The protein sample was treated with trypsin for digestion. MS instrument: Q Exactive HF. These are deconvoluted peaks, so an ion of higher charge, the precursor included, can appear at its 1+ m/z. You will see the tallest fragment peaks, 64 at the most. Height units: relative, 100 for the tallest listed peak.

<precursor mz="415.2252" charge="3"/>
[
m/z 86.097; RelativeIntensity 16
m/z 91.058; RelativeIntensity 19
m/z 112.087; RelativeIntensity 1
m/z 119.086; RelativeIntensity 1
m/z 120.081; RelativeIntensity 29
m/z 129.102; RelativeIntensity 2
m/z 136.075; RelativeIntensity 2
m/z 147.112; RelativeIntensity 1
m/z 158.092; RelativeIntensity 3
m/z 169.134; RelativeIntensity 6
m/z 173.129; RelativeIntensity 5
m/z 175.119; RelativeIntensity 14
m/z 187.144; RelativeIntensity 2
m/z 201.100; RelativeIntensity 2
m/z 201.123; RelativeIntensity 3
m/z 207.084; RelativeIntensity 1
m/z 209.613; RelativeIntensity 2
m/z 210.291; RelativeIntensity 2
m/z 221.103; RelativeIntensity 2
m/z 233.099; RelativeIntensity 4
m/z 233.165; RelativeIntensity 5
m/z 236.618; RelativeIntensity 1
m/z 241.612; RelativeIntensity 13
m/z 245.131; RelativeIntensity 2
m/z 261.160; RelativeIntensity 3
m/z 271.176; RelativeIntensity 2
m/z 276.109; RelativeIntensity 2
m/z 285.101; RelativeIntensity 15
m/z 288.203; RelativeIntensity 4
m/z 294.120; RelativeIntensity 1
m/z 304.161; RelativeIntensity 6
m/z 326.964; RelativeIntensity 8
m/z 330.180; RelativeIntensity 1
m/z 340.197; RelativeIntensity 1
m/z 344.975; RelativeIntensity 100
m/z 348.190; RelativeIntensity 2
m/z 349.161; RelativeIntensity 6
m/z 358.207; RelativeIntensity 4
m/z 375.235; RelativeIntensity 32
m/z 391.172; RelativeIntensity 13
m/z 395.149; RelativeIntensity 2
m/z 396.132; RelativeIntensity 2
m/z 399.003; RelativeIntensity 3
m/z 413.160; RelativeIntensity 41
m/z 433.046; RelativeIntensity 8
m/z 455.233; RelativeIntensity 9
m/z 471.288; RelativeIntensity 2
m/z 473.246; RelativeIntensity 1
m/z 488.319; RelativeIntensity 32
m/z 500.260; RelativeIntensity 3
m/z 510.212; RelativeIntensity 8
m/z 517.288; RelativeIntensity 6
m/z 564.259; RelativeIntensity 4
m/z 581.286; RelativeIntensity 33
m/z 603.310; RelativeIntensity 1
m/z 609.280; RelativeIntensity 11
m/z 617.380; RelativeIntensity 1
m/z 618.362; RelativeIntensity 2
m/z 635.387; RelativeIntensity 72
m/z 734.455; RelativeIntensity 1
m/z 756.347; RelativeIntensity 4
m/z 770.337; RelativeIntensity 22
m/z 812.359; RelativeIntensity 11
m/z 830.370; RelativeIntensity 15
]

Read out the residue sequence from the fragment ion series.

A neutral mass of 1242.654 Da follows from the precursor at m/z 415.2252 with charge 3+.

The y ions, taken from the C-terminus, build up from water plus a proton (19.018):
y1 175.119: +156.101 = R
y2 288.203: +113.084 = L/I
y3 375.235: +87.032 = S
y4 488.319: +113.084 = L/I
y5 635.387: +147.068 = F
y6 734.455: +99.068 = V
Spacing between the final y ion and MH+: 509.21 = a gap (residues unknown)

b series, reading in from the N-terminus, initial value a proton (1.007):
b2 285.101: +284.094 = a gap that may be H + M(+15.99) (this step gives no order)
b3 413.160: +128.059 = Q
b4 510.212: +97.052 = P
b5 609.280: +99.068 = V
b6 756.347: +147.067 = F

What the steps support is {284.094}QPVFLSLR; they leave the rest open. Each L may be isoleucine.

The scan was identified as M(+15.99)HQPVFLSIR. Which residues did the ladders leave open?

284.094: M(+15.99)H, 284.094 by calculation
The peptide's calculated mass is 1242.654 Da.

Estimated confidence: 98%
Identified fragments:
L/I immonium	86.097
R-NH3 immonium	112.087
F immonium	120.081
y1-NH3	158.092
int(LS-CO)	173.129
y1	175.119
int(LS)	201.123
b3++	207.084
b2-CH4SO	221.103
int(FL-CO)	233.165
int(FL)	261.160
y2-NH3	271.176
b2	285.101
y2	288.203
int(FLS-H2O)	330.180
int(FLS)	348.190
b3-CH4SO	349.161
y3-NH3	358.207
y3	375.235
b3-H2O	395.149
b3-NH3	396.132
b3	413.160
y4-NH3	471.288
y4	488.319
b4	510.212
a5	581.286
b5	609.280
y5-H2O	617.380
y5-NH3	618.362
y5	635.387
y6	734.455
b6	756.347